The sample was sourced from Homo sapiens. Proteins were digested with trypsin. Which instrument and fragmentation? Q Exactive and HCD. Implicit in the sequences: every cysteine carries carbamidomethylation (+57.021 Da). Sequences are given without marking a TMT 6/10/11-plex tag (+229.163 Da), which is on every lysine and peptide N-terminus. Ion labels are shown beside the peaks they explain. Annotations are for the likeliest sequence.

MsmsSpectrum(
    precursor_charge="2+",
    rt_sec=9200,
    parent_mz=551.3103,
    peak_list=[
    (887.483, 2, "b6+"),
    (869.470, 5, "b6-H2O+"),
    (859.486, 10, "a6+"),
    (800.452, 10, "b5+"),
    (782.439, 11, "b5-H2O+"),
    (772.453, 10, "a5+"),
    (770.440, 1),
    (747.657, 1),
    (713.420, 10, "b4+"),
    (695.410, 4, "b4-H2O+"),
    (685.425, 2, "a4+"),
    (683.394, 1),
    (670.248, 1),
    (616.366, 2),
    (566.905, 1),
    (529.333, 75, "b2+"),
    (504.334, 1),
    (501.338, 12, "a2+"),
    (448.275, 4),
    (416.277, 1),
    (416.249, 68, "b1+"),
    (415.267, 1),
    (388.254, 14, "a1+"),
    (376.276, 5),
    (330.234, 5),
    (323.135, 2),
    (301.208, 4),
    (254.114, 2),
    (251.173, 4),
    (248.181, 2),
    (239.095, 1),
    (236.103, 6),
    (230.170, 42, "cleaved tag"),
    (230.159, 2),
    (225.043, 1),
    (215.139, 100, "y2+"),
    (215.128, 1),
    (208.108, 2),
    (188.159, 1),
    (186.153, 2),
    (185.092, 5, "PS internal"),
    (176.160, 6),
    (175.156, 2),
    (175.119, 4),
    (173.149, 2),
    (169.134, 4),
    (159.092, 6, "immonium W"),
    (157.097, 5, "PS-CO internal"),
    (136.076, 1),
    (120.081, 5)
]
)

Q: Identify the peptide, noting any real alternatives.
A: WLPSSSPV, very likely, 95%

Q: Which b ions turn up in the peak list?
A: b1, b2, b4, b5 and b6.